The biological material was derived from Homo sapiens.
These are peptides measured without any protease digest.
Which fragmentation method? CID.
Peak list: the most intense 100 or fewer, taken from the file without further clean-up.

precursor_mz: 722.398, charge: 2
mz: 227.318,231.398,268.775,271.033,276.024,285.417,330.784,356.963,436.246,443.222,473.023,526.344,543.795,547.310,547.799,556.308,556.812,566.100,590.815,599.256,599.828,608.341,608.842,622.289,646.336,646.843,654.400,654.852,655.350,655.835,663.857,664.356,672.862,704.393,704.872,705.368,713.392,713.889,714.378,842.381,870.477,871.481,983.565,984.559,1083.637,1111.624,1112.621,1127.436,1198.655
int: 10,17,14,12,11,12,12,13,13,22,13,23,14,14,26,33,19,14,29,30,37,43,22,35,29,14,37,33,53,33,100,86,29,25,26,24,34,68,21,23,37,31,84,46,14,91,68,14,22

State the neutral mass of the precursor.
It comes to 1442.781 Da, via (m/z − 1.00728) × 2.

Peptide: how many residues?
12 residues.

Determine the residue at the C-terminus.
V (valine).

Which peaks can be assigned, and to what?
526.344 is b4 | 654.400 is b5 +Q | 870.477 is b7 +SE | 983.565 is b8 +L | 1111.624 is b9 +Q | 556.308 is b9++ | 1198.655 is b10 +S | 599.828 is b10++ | 663.857 is b11++ +Q | 443.222 is y4-H2O | 547.310 is b9-H2O++ | 547.799 is b9-NH3++ | 590.815 is b10-H2O++ | 654.852 is b11-H2O++ | 655.350 is b11-NH3++ | 713.392 is parent-H2O++ | 713.889 is parent-NH3++ | 556.812 is b9++ M+1 | 664.356 is b11++ M+1 | 871.481 is b7 M+1 | 1112.621 is b9 M+1

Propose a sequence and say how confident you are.
RLKQQSELQSQV - 99%

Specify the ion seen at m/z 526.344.
m/z 526.344, ion b4, the first 4 residues (RLKQ), charge 1+.

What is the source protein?
LIM and SH3 domain protein 1 (LASP1, Q14847), residues 73 to 84.